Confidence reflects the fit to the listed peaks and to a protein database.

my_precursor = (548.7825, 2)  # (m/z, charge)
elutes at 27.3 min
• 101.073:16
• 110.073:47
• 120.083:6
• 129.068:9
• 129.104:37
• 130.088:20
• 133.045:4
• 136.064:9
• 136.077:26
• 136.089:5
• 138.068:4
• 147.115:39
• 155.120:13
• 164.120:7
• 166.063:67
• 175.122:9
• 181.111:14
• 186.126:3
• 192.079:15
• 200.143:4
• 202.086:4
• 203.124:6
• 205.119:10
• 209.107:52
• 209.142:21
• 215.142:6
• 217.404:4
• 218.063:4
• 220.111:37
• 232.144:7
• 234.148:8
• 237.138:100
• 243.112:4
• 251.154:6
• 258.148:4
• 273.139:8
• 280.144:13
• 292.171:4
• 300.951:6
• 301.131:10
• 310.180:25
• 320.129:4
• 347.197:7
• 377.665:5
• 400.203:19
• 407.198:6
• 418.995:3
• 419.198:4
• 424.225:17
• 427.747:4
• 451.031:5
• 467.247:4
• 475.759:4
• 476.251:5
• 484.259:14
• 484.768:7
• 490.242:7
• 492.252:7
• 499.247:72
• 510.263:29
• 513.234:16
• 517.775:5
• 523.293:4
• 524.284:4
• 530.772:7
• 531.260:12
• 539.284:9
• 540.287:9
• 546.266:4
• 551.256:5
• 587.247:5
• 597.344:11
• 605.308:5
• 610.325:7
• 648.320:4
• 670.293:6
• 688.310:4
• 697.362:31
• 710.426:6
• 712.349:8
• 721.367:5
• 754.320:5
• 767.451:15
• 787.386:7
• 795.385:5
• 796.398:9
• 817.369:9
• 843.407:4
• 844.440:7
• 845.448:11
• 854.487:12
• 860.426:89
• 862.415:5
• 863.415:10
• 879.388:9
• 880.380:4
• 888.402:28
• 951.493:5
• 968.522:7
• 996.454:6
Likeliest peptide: VHYSSVNYK (secure, 99%)
Mods: none
Calculated monoisotopic mass: 1095.5349 Da
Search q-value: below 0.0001
Observed mass: 1095.550 Da
Stretches of unproven order: none
Assignments: 110.073 immonium H, 129.104 y1-H2O, 130.088 y1-NH3, 136.077 immonium Y, 147.115 y1, 209.142 a2, 237.138 b2, 273.139 internal HY-CO, 292.171 y2-H2O, 301.131 internal HY, 310.180 y2, 400.203 b3, 407.198 y3-NH3, 424.225 y3, 490.242 y8-H2O^2, 499.247 y8^2, 523.293 y4, 610.325 y5, 697.362 y6, 787.386 b7, 843.407 y7-NH3, 860.426 y7
Probable second peptide in the scan: GANSGLIHAEK, 2+, precursor 548.80. Ions: 129.068 b2, 243.112 b3, 347.197 y3, 484.259 y4, 597.344 y5, 710.426 y6, 767.451 y7, 854.487 y8

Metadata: Experimental condition: material: bacterial cells; medium: meat simulation medium; time: exponential growth phase. Digest: trypsin. Instrument used: Q Exactive HF-X. Fragmentation used: HCD.